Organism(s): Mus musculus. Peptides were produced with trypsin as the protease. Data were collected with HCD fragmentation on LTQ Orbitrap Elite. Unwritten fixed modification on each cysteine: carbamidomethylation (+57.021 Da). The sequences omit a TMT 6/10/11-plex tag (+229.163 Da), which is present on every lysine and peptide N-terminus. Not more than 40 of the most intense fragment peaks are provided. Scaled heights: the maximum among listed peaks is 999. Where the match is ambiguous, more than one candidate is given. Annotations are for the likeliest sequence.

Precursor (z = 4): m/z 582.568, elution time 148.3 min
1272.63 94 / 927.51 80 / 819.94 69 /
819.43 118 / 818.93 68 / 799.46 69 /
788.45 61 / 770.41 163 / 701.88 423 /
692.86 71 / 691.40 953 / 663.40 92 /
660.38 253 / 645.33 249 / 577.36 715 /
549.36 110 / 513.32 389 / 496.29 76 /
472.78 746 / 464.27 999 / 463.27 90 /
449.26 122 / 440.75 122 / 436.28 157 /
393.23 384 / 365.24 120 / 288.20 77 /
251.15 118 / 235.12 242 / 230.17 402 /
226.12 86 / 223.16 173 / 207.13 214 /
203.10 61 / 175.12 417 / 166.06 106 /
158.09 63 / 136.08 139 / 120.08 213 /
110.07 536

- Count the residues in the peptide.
  It contains 17 residues.

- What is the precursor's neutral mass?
  Taking the proton mass 1.00728 off the m/z and then multiplying by 4 gives 2326.243 Da.

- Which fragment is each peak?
  110.07  Imm-H
120.08  Imm-F
136.08  Imm-Y
158.09  y1-NH3
175.12  y1
207.13  int(PH-CO)
223.16  int(HL-CO)
226.12  int(PQ)
230.17  tag ion
235.12  int(PH)
251.15  int(HL)
288.20  y2
365.24  a1
393.23  b1
436.28  a2
464.27  b2
472.78  y7^2+
496.29  y4-NH3
513.32  y4
549.36  a3
577.36  b3
645.33  y10^2+
660.38  y5
663.40  a4
691.40  b4
701.88  y11^2+
770.41  y12^2+
788.45  b5
799.46  y6-NH3
818.93  y13^2+
927.51  y7-NH3
1272.63  y10-NH3

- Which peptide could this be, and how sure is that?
  1. YAINPHLTEDQRFPQLR: 0.99

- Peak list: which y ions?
  y1, y2, y4, y5, y7, y10, y11, y12 and y13.

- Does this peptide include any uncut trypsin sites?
  The sequence shows 1: after R12.

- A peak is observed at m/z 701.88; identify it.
  The signal at m/z 701.88 corresponds to y11^2+, namely the last 11 residues (LTEDQRFPQLR), charge 2+.

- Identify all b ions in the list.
  b1, b2, b3, b4 and b5.